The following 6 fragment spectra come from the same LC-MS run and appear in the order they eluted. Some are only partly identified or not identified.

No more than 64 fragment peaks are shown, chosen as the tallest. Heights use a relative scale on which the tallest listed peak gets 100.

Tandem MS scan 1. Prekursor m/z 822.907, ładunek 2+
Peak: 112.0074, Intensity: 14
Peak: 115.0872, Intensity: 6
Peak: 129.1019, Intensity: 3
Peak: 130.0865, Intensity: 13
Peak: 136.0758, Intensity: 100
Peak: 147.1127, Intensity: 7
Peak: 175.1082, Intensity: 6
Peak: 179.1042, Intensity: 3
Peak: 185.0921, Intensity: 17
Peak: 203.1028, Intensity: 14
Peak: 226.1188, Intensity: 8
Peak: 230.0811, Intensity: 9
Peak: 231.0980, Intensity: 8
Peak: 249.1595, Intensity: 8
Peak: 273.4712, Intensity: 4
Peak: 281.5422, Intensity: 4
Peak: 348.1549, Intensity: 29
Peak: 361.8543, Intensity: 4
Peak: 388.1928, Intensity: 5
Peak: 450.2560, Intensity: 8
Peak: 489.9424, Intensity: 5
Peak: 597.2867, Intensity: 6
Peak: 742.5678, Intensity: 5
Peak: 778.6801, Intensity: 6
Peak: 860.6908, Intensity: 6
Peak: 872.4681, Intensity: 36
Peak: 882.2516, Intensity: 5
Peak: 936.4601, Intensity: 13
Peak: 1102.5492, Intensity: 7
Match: TTYLTEPLEM[Oxidation]TTTK
Posterior probability: 0.90
Chemical formula: C71H117N15O27S
Monoisotopic mass: 1643.7964 Da
Fragment assignments:
Peak: 112.0074, Intensity: 14 <?>
Peak: 115.0872, Intensity: 6 <?>
Peak: 129.1019, Intensity: 3 <y1-H2O+>
Peak: 130.0865, Intensity: 13 <y1-NH3+>
Peak: 136.0758, Intensity: 100 <immonium Y>
Peak: 147.1127, Intensity: 7 <y1+>
Peak: 175.1082, Intensity: 6 <a2+>
Peak: 179.1042, Intensity: 3 <?>
Peak: 185.0921, Intensity: 17 <b2-H2O+>
Peak: 203.1028, Intensity: 14 <b2+>
Peak: 226.1188, Intensity: 8 <?>
Peak: 230.0811, Intensity: 9 <?>
Peak: 231.0980, Intensity: 8 <int TE>
Peak: 249.1595, Intensity: 8 <?>
Peak: 273.4712, Intensity: 4 <?>
Peak: 281.5422, Intensity: 4 <?>
Peak: 348.1549, Intensity: 29 <b3-H2O+>
Peak: 361.8543, Intensity: 4 <?>
Peak: 388.1928, Intensity: 5 <?>
Peak: 450.2560, Intensity: 8 <y4+>
Peak: 489.9424, Intensity: 5 <?>
Peak: 597.2867, Intensity: 6 <y5+>
Peak: 742.5678, Intensity: 5 <?>
Peak: 778.6801, Intensity: 6 <?>
Peak: 860.6908, Intensity: 6 <?>
Peak: 872.4681, Intensity: 36 <y8-CH4SO+>
Peak: 882.2516, Intensity: 5 <?>
Peak: 936.4601, Intensity: 13 <y8+>
Peak: 1102.5492, Intensity: 7 <?>

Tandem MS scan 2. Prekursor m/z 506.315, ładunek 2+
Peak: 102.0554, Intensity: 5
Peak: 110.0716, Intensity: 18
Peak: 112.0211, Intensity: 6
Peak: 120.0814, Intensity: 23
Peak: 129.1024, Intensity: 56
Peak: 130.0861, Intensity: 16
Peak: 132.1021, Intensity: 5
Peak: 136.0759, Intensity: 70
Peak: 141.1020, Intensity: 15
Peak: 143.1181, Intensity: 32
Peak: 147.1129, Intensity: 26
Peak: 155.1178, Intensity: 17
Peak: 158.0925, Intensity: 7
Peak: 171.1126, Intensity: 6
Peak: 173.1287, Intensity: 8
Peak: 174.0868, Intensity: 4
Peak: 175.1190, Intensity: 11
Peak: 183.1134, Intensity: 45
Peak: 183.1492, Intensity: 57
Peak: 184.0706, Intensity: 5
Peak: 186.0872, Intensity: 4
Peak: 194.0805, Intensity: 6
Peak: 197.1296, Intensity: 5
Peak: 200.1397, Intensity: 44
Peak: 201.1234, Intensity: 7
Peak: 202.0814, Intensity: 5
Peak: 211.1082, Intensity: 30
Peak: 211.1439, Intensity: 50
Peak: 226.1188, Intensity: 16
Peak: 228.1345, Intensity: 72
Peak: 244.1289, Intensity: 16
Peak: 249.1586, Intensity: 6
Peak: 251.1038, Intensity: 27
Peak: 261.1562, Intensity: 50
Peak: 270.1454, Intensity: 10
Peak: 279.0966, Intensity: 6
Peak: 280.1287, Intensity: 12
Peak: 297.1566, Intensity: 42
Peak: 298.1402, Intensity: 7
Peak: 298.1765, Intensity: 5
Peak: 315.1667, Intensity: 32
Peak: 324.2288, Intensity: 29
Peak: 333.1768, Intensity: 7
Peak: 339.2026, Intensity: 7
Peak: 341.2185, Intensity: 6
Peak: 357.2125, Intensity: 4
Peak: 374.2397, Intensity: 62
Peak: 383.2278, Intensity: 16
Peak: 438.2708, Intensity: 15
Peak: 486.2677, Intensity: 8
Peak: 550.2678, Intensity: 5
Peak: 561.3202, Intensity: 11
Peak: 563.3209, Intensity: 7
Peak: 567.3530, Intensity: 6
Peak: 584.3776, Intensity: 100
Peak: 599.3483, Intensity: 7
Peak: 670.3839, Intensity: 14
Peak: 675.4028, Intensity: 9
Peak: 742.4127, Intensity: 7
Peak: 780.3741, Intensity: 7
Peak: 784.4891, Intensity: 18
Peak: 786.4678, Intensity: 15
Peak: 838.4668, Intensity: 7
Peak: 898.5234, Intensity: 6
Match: LNSLPILNK
Posterior probability: 0.99
Chemical formula: C46H82N12O13
Monoisotopic mass: 1010.6124 Da
Fragment assignments:
Peak: 102.0554, Intensity: 5 <?>
Peak: 110.0716, Intensity: 18 <?>
Peak: 112.0211, Intensity: 6 <?>
Peak: 120.0814, Intensity: 23 <?>
Peak: 129.1024, Intensity: 56 <y1-H2O+>
Peak: 130.0861, Intensity: 16 <y1-NH3+>
Peak: 132.1021, Intensity: 5 <?>
Peak: 136.0759, Intensity: 70 <?>
Peak: 141.1020, Intensity: 15 <?>
Peak: 143.1181, Intensity: 32 <?>
Peak: 147.1129, Intensity: 26 <y1+>
Peak: 155.1178, Intensity: 17 <?>
Peak: 158.0925, Intensity: 7 <?>
Peak: 171.1126, Intensity: 6 <?>
Peak: 173.1287, Intensity: 8 <int SL-CO>
Peak: 174.0868, Intensity: 4 <int NS-CO>
Peak: 175.1190, Intensity: 11 <?>
Peak: 183.1134, Intensity: 45 <int SL-H2O>
Peak: 183.1492, Intensity: 57 <int LP-CO>
Peak: 184.0706, Intensity: 5 <int NS-H2O>
Peak: 186.0872, Intensity: 4 <?>
Peak: 194.0805, Intensity: 6 <?>
Peak: 197.1296, Intensity: 5 <?>
Peak: 200.1397, Intensity: 44 <a2+>
Peak: 201.1234, Intensity: 7 <int SL>
Peak: 202.0814, Intensity: 5 <int NS>
Peak: 211.1082, Intensity: 30 <b2-NH3+>
Peak: 211.1439, Intensity: 50 <int LP>
Peak: 226.1188, Intensity: 16 <?>
Peak: 228.1345, Intensity: 72 <b2+>
Peak: 244.1289, Intensity: 16 <y2-NH3+>
Peak: 249.1586, Intensity: 6 <?>
Peak: 251.1038, Intensity: 27 <?>
Peak: 261.1562, Intensity: 50 <y2+>
Peak: 270.1454, Intensity: 10 <?>
Peak: 279.0966, Intensity: 6 <?>
Peak: 280.1287, Intensity: 12 <?>
Peak: 297.1566, Intensity: 42 <b3-H2O+>
Peak: 298.1402, Intensity: 7 <b3-NH3+>
Peak: 298.1765, Intensity: 5 <int SLP>
Peak: 315.1667, Intensity: 32 <b3+>
Peak: 324.2288, Intensity: 29 <int LPI>
Peak: 333.1768, Intensity: 7 <?>
Peak: 339.2026, Intensity: 7 <?>
Peak: 341.2185, Intensity: 6 <int ILN>
Peak: 357.2125, Intensity: 4 <y3-NH3+>
Peak: 374.2397, Intensity: 62 <y3+>
Peak: 383.2278, Intensity: 16 <?>
Peak: 438.2708, Intensity: 15 <int PILN>
Peak: 486.2677, Intensity: 8 <?>
Peak: 550.2678, Intensity: 5 <?>
Peak: 561.3202, Intensity: 11 <?>
Peak: 563.3209, Intensity: 7 <?>
Peak: 567.3530, Intensity: 6 <y5-NH3+>
Peak: 584.3776, Intensity: 100 <y5+>
Peak: 599.3483, Intensity: 7 <?>
Peak: 670.3839, Intensity: 14 <?>
Peak: 675.4028, Intensity: 9 <?>
Peak: 742.4127, Intensity: 7 <?>
Peak: 780.3741, Intensity: 7 <?>
Peak: 784.4891, Intensity: 18 <y7+>
Peak: 786.4678, Intensity: 15 <?>
Peak: 838.4668, Intensity: 7 <?>
Peak: 898.5234, Intensity: 6 <?>

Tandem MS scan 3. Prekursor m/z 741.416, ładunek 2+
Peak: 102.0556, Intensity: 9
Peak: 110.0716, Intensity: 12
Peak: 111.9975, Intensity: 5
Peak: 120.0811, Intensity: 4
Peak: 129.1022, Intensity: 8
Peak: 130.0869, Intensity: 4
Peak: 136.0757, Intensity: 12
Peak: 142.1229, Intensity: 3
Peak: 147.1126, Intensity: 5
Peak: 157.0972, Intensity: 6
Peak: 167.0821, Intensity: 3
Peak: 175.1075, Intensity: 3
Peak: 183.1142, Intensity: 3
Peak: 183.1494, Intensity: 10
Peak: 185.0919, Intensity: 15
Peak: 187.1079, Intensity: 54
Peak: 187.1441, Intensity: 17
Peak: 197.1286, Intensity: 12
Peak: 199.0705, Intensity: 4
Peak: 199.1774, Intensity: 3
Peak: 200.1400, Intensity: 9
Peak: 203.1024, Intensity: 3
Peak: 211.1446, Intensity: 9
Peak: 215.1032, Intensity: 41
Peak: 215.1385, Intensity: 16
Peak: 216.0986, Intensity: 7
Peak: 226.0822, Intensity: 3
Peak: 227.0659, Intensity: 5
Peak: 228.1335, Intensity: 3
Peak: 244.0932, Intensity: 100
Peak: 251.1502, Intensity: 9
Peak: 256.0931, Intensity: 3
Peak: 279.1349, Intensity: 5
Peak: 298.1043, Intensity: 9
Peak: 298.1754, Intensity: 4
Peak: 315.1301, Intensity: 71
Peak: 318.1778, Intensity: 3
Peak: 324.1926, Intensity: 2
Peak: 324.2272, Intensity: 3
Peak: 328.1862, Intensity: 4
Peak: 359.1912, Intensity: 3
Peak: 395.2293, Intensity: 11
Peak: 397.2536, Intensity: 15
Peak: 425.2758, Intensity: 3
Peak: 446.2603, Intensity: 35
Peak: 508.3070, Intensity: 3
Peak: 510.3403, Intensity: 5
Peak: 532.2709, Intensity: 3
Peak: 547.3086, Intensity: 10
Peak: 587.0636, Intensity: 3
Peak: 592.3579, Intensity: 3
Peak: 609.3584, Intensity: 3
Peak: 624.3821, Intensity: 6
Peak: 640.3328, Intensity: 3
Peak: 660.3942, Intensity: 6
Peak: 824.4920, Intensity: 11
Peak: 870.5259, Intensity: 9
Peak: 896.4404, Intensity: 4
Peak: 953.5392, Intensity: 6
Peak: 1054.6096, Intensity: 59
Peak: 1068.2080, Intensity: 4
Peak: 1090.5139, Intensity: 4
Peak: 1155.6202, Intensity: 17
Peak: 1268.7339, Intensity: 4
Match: NEALPSPIITPTTK
Posterior probability: 0.99
Chemical formula: C66H112N16O22
Monoisotopic mass: 1480.8137 Da
Fragment assignments:
Peak: 102.0556, Intensity: 9 <immonium E>
Peak: 110.0716, Intensity: 12 <?>
Peak: 111.9975, Intensity: 5 <?>
Peak: 120.0811, Intensity: 4 <?>
Peak: 129.1022, Intensity: 8 <y1-H2O+>
Peak: 130.0869, Intensity: 4 <y1-NH3+>
Peak: 136.0757, Intensity: 12 <?>
Peak: 142.1229, Intensity: 3 <?>
Peak: 147.1126, Intensity: 5 <y1+>
Peak: 157.0972, Intensity: 6 <int PS-CO>
Peak: 167.0821, Intensity: 3 <int PS-H2O>
Peak: 175.1075, Intensity: 3 <int TT-CO>
Peak: 183.1142, Intensity: 3 <?>
Peak: 183.1494, Intensity: 10 <int LP-CO>
Peak: 185.0919, Intensity: 15 <int PS>
Peak: 187.1079, Intensity: 54 <?>
Peak: 187.1441, Intensity: 17 <int IT-CO>
Peak: 197.1286, Intensity: 12 <int IT-H2O>
Peak: 199.0705, Intensity: 4 <?>
Peak: 199.1774, Intensity: 3 <?>
Peak: 200.1400, Intensity: 9 <?>
Peak: 203.1024, Intensity: 3 <int TT>
Peak: 211.1446, Intensity: 9 <int LP>
Peak: 215.1032, Intensity: 41 <?>
Peak: 215.1385, Intensity: 16 <int IT>
Peak: 216.0986, Intensity: 7 <a2+>
Peak: 226.0822, Intensity: 3 <b2-H2O+>
Peak: 227.0659, Intensity: 5 <b2-NH3+>
Peak: 228.1335, Intensity: 3 <?>
Peak: 244.0932, Intensity: 100 <b2+>
Peak: 251.1502, Intensity: 9 <?>
Peak: 256.0931, Intensity: 3 <?>
Peak: 279.1349, Intensity: 5 <?>
Peak: 298.1043, Intensity: 9 <b3-NH3+>
Peak: 298.1754, Intensity: 4 <int LPS>
Peak: 315.1301, Intensity: 71 <b3+>
Peak: 318.1778, Intensity: 3 <?>
Peak: 324.1926, Intensity: 2 <?>
Peak: 324.2272, Intensity: 3 <int PII>
Peak: 328.1862, Intensity: 4 <?>
Peak: 359.1912, Intensity: 3 <?>
Peak: 395.2293, Intensity: 11 <int LPSP>
Peak: 397.2536, Intensity: 15 <?>
Peak: 425.2758, Intensity: 3 <int PIIT>
Peak: 446.2603, Intensity: 35 <y4+>
Peak: 508.3070, Intensity: 3 <?>
Peak: 510.3403, Intensity: 5 <?>
Peak: 532.2709, Intensity: 3 <?>
Peak: 547.3086, Intensity: 10 <y5+>
Peak: 587.0636, Intensity: 3 <?>
Peak: 592.3579, Intensity: 3 <?>
Peak: 609.3584, Intensity: 3 <int PSPIIT>
Peak: 624.3821, Intensity: 6 <?>
Peak: 640.3328, Intensity: 3 <?>
Peak: 660.3942, Intensity: 6 <y6+>
Peak: 824.4920, Intensity: 11 <?>
Peak: 870.5259, Intensity: 9 <y8+>
Peak: 896.4404, Intensity: 4 <?>
Peak: 953.5392, Intensity: 6 <?>
Peak: 1054.6096, Intensity: 59 <y10+>
Peak: 1068.2080, Intensity: 4 <?>
Peak: 1090.5139, Intensity: 4 <?>
Peak: 1155.6202, Intensity: 17 <?>
Peak: 1268.7339, Intensity: 4 <?>
Apparently also in the isolation window: DVITTETVNLHLK (2+, m/z 741.91): 215.1032: b2+ | 328.1862: b3+ | 397.2536: y3+ | 510.3403: y4+ | 624.3821: y5+ | 953.5392: y8+

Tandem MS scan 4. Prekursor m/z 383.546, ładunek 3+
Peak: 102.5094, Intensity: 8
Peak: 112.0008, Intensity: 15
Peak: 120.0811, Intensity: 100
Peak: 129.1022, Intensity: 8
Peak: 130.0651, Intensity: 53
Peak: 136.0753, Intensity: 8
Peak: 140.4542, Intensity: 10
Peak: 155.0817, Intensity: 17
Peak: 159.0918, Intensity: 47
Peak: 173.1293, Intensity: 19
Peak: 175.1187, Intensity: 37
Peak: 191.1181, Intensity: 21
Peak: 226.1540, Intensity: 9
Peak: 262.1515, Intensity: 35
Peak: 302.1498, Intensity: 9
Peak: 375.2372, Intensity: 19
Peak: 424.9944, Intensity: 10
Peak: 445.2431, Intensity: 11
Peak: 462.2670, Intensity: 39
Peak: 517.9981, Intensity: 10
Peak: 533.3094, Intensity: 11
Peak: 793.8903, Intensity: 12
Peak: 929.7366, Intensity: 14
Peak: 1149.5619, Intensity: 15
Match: KPGFWASLSR
Posterior probability: 0.99
Chemical formula: C54H81N15O13
Monoisotopic mass: 1147.6138 Da
Fragment assignments:
Peak: 102.5094, Intensity: 8 <?>
Peak: 112.0008, Intensity: 15 <?>
Peak: 120.0811, Intensity: 100 <immonium F>
Peak: 129.1022, Intensity: 8 <?>
Peak: 130.0651, Intensity: 53 <?>
Peak: 136.0753, Intensity: 8 <?>
Peak: 140.4542, Intensity: 10 <?>
Peak: 155.0817, Intensity: 17 <int PG>
Peak: 159.0918, Intensity: 47 <immonium W>
Peak: 173.1293, Intensity: 19 <?>
Peak: 175.1187, Intensity: 37 <y1+>
Peak: 191.1181, Intensity: 21 <?>
Peak: 226.1540, Intensity: 9 <b2+>
Peak: 262.1515, Intensity: 35 <y2+>
Peak: 302.1498, Intensity: 9 <int PGF>
Peak: 375.2372, Intensity: 19 <y3+>
Peak: 424.9944, Intensity: 10 <?>
Peak: 445.2431, Intensity: 11 <y4-NH3+>
Peak: 462.2670, Intensity: 39 <y4+>
Peak: 517.9981, Intensity: 10 <?>
Peak: 533.3094, Intensity: 11 <y5+>
Peak: 793.8903, Intensity: 12 <?>
Peak: 929.7366, Intensity: 14 <?>
Peak: 1149.5619, Intensity: 15 <?>

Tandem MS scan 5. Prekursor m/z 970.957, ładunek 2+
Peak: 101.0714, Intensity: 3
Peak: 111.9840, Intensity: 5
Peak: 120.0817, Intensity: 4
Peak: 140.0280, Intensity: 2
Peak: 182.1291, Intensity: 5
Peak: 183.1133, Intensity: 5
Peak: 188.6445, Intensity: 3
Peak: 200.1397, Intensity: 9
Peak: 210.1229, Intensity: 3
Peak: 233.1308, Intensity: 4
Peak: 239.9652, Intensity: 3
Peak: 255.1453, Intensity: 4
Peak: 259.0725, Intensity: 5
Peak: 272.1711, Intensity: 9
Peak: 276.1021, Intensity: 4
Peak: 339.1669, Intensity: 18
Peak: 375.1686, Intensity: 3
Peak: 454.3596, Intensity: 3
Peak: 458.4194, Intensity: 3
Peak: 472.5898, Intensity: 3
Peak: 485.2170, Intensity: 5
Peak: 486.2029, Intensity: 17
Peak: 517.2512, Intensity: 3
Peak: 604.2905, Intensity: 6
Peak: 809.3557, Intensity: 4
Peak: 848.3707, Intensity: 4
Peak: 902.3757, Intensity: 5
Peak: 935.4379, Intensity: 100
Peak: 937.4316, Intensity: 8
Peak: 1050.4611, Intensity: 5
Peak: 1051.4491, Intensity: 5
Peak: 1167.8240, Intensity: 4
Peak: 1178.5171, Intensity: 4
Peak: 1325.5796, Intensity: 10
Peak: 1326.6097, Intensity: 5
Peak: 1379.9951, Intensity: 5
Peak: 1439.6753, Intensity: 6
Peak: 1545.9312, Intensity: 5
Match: QVQM[Oxidation]IFQDPYASMNPR
Posterior probability: 0.90
Chemical formula: C84H129N23O26S2
Monoisotopic mass: 1939.8921 Da
Fragment assignments:
Peak: 101.0714, Intensity: 3 <a1+>
Peak: 111.9840, Intensity: 5 <?>
Peak: 120.0817, Intensity: 4 <immonium F>
Peak: 140.0280, Intensity: 2 <?>
Peak: 182.1291, Intensity: 5 <?>
Peak: 183.1133, Intensity: 5 <?>
Peak: 188.6445, Intensity: 3 <?>
Peak: 200.1397, Intensity: 9 <a2+>
Peak: 210.1229, Intensity: 3 <b2-H2O+>
Peak: 233.1308, Intensity: 4 <?>
Peak: 239.9652, Intensity: 3 <?>
Peak: 255.1453, Intensity: 4 <y2-NH3+>
Peak: 259.0725, Intensity: 5 <?>
Peak: 272.1711, Intensity: 9 <y2+>
Peak: 276.1021, Intensity: 4 <int QM[Oxidation]>
Peak: 339.1669, Intensity: 18 <b3-NH3+>
Peak: 375.1686, Intensity: 3 <int VQM[Oxidation]>
Peak: 454.3596, Intensity: 3 <?>
Peak: 458.4194, Intensity: 3 <?>
Peak: 472.5898, Intensity: 3 <?>
Peak: 485.2170, Intensity: 5 <b4-H2O+>
Peak: 486.2029, Intensity: 17 <b4-NH3+>
Peak: 517.2512, Intensity: 3 <y4+>
Peak: 604.2905, Intensity: 6 <y5+>
Peak: 809.3557, Intensity: 4 <?>
Peak: 848.3707, Intensity: 4 <y14-H2O++>
Peak: 902.3757, Intensity: 5 <?>
Peak: 935.4379, Intensity: 100 <y8+>
Peak: 937.4316, Intensity: 8 <?>
Peak: 1050.4611, Intensity: 5 <y9+>
Peak: 1051.4491, Intensity: 5 <?>
Peak: 1167.8240, Intensity: 4 <?>
Peak: 1178.5171, Intensity: 4 <y10+>
Peak: 1325.5796, Intensity: 10 <y11+>
Peak: 1326.6097, Intensity: 5 <?>
Peak: 1379.9951, Intensity: 5 <?>
Peak: 1439.6753, Intensity: 6 <?>
Peak: 1545.9312, Intensity: 5 <?>

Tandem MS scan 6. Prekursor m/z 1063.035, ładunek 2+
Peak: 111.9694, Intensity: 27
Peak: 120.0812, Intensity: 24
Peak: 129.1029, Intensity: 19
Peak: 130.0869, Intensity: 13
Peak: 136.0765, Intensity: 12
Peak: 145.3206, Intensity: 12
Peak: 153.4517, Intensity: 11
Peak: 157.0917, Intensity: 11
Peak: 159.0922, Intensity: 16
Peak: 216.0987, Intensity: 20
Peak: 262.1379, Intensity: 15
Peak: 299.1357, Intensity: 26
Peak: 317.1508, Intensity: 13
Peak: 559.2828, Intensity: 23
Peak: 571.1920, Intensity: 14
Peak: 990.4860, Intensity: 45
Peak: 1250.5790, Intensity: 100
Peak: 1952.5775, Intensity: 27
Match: TGGTFLLNAPYGKDEIWDK
Posterior probability: 0.60
Alternative assignments: something unlisted - 0.40
Fragment assignments:
Peak: 111.9694, Intensity: 27 <?>
Peak: 120.0812, Intensity: 24 <immonium F>
Peak: 129.1029, Intensity: 19 <y1-H2O+>
Peak: 130.0869, Intensity: 13 <y1-NH3+>
Peak: 136.0765, Intensity: 12 <immonium Y>
Peak: 145.3206, Intensity: 12 <?>
Peak: 153.4517, Intensity: 11 <?>
Peak: 157.0917, Intensity: 11 <?>
Peak: 159.0922, Intensity: 16 <immonium W>
Peak: 216.0987, Intensity: 20 <b3+>
Peak: 262.1379, Intensity: 15 <y2+>
Peak: 299.1357, Intensity: 26 <b4-H2O+>
Peak: 317.1508, Intensity: 13 <b4+>
Peak: 559.2828, Intensity: 23 <b6-H2O+>
Peak: 571.1920, Intensity: 14 <?>
Peak: 990.4860, Intensity: 45 <y8+>
Peak: 1250.5790, Intensity: 100 <?>
Peak: 1952.5775, Intensity: 27 <?>

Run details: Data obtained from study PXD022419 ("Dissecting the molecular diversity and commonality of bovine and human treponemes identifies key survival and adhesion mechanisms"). Sample conditions: organism: Treponema pedis; material: cell pellet. Proteolytic enzyme: trypsin. The instrument in this experiment was Q Exactive.